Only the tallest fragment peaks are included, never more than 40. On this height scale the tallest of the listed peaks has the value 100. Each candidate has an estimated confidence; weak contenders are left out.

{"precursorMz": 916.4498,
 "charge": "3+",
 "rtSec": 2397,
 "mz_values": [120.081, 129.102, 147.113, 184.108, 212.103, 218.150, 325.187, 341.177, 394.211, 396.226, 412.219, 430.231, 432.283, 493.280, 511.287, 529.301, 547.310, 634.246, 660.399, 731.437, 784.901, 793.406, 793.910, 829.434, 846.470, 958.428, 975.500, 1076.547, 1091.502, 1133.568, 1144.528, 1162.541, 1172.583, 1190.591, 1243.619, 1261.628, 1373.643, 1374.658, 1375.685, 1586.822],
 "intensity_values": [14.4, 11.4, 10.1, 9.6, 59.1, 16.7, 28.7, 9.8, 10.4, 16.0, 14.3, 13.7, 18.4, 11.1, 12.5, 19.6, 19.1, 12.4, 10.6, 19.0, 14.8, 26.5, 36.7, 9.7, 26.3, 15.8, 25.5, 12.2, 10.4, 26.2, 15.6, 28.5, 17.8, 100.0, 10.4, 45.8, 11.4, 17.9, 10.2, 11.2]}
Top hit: GLSTAVGDEGGFAPNLAGGTEDALDTIAK
How sure: near certain
Molecular formula: C117H187N31O45
Monoisotopic mass: 2746.3297 Da
Share of listed intensity explained: 87%
Bonds covered: 16 of 28
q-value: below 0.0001
Taxon: Cellulophaga lytica
Observed mass: 2746.328 Da
Labelled peaks: 120.081: imm F, 129.102: y1-H2O, 147.113: y1, 184.108: internal PN-CO, 212.103: internal PN, 218.150: y2, 325.187: internal PNL, 396.226: internal APNL, 412.219: b5-H2O, 430.231: b5, 432.283: y4, 511.287: b6-H2O, 529.301: b6, 547.310: y5, 660.399: y6, 731.437: y7, 784.901: y16-NH3++, 793.406: y16++, 793.910: y16++ isotope, 829.434: y8-NH3, 975.500: y9, 1076.547: y10, 1091.502: b12, 1133.568: y11, 1144.528: b13-H2O, 1162.541: b13, 1172.583: y12-H2O, 1190.591: y12, 1243.619: y13-H2O, 1261.628: y13, 1373.643: b15, 1374.658: b15 isotope

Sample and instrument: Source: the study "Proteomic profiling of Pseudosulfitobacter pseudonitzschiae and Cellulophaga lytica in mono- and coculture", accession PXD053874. The study covers Cellulophaga lytica and Pseudosulfitobacter pseudonitzschiae. Sample details: material: cells from agar colonies; medium: RMAR agar (1.2% agar). The protein sample was treated with trypsin for digestion. Recorded with HCD fragmentation (instrument: Orbitrap Exploris 480).